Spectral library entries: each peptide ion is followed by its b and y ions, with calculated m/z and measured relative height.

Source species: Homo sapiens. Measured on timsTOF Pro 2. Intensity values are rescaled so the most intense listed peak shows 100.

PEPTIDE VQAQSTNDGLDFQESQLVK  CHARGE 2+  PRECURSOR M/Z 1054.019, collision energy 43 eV
228.134	62	b2
246.181	57	y2
299.171	55	b3
427.230	80	b4
487.324	50	y4
514.262	43	b5
615.310	71	b6
703.398	58	y6
831.457	26	y7
844.380	43	b8
901.401	36	b9
978.525	8	y8
1014.485	100	b10
1093.552	80	y9
1263.658	18	y11
1378.685	20	y12
1533.682	28	b14

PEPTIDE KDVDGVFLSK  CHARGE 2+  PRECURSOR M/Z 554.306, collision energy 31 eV
234.145	42	y2
343.198	8	b3
347.229	100	y3
458.225	31	b4
494.297	52	y4
614.314	99	b6
650.387	47	y6
761.383	38	b7
765.414	64	y7
864.483	56	y8
874.467	48	b8
961.499	31	b9
979.509	77	y9

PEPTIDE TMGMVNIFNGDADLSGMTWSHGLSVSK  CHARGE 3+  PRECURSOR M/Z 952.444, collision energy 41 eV
233.095	16	b2
420.245	24	y4
421.157	22	b4
520.226	30	b5
533.329	35	y5
551.288	70	y10++
590.351	48	y6
634.269	100	b6
688.835	48	y13++
727.410	42	y7
747.353	64	b7
814.442	27	y8
838.409	38	y16++
894.421	9	b8
981.455	35	y19++
1054.989	55	y20++
1111.531	45	y21++
1168.552	45	y22++
1218.087	8	y23++
1289.631	41	y12
1312.118	38	y25++

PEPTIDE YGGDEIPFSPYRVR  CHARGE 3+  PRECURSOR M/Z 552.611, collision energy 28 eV
221.092	22	b2
393.140	25	b4
511.283	42	y8++
522.183	19	b5
567.825	39	y9++
593.352	23	y4
632.346	21	y10++
635.267	25	b6
689.859	57	y11++
690.405	20	y5
718.370	100	y12++
746.881	52	y13++
777.437	26	y6
924.505	25	y7
1021.558	22	y8

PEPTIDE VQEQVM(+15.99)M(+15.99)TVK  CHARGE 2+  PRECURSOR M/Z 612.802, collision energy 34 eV
347.229	51	y3
357.177	71	b3
485.235	44	b4
494.264	78	y4
584.304	47	b5
641.300	68	y5
740.368	49	y6
868.427	100	y7
997.469	83	y8
1125.528	42	y9

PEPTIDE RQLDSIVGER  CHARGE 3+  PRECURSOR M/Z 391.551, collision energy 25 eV
285.167	18	b2
304.162	6	y2
361.183	37	y3
398.251	17	b3
460.251	63	y4
513.278	88	b4
573.336	11	y5
600.310	100	b5
660.367	18	y6
713.394	32	b6

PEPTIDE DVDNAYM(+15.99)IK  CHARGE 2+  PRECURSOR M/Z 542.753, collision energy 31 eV
260.197	10	y2
330.130	9	b3
407.232	31	y3
444.173	7	b4
515.210	14	b5
570.296	46	y4
641.333	38	y5
755.376	41	y6
825.308	5	b7
870.403	100	y7
938.392	4	b8
969.471	14	y8

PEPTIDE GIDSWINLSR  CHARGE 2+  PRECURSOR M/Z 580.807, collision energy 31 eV
373.172	14	b4
489.278	80	y4
602.362	57	y5
788.441	67	y6
875.473	47	y7
990.500	100	y8

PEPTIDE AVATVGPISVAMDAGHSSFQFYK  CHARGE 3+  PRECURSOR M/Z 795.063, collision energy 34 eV
242.150	18	b3
310.176	14	y2
343.198	26	b4
442.266	14	b5
457.245	23	y3
499.287	42	b6
550.762	24	y9++
709.314	30	y12++
732.372	11	y5
744.832	18	y13++
794.367	20	y14++
819.404	21	y6
837.883	22	y15++
906.436	10	y7
942.951	100	y17++
963.973	19	b20++
971.462	38	y18++
1020.996	30	y19++
1043.495	14	y8
1071.520	43	y20++
1100.516	16	y9
1107.038	61	y21++
1286.580	4	y11
1417.620	9	y12
1488.658	7	y13

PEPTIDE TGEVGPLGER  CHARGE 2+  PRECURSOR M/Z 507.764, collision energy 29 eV
288.119	15	b3
304.162	12	y2
361.183	32	y3
387.187	13	b4
444.209	5	b5
474.267	9	y4
541.262	13	b6
571.320	29	y5
628.341	100	y6
727.410	46	y7
840.410	2	b9
856.452	13	y8
913.474	8	y9